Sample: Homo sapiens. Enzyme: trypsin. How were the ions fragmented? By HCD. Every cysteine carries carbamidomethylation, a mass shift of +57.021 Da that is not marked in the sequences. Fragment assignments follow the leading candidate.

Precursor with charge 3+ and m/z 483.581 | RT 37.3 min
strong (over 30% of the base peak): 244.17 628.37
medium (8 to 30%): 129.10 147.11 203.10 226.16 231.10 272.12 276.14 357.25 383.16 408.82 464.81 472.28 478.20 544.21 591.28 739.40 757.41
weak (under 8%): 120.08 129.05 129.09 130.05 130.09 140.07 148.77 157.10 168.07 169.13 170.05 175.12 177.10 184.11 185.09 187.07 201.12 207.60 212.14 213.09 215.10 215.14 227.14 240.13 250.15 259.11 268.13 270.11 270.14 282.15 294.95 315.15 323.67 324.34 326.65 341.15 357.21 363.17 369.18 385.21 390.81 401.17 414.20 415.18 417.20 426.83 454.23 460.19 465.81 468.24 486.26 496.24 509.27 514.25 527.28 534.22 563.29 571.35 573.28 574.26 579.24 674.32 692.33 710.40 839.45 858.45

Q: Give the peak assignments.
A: 147.11 [y1], 244.17 [y2], 357.25 [y3], 472.28 [y4], 571.35 [y5], 628.37 [y6], 757.41 [y7], 858.45 [y8], 276.14 [b2], 363.17 [b3], 478.20 [b4], 591.28 [b5], 692.33 [b6], 129.10 [y1-18], 130.09 [y1-17], 226.16 [y2-18], 227.14 [y2-17], 739.40 [y7-18], 212.14 [b2-64], 259.11 [b2-17], 414.20 [b4-64], 460.19 [b4-18], 527.28 [b5-64], 573.28 [b5-18], 574.26 [b5-17], 674.32 [b6-18], 563.29 [a5], 157.10 [GV internal], 187.07 [EG internal], 203.10 [TE-28 internal], 213.09 [TE-18 internal], 215.10 [VD internal], 215.14 [IT internal], 231.10 [TE internal], 272.12 [GVD internal], 385.21 [GVDI internal], 401.17 [EGVD internal], 417.20 [SDIT internal]

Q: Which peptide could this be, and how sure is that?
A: M[Oxidation]KSDITEGVDIPK (secure)

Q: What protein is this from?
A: Integrator complex subunit 12 (INTS12, Q96CB8), residues 104 to 116.

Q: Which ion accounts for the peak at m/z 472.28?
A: What appears at m/z 472.28 is y4, namely the last 4 residues (DIPK), charge 1+.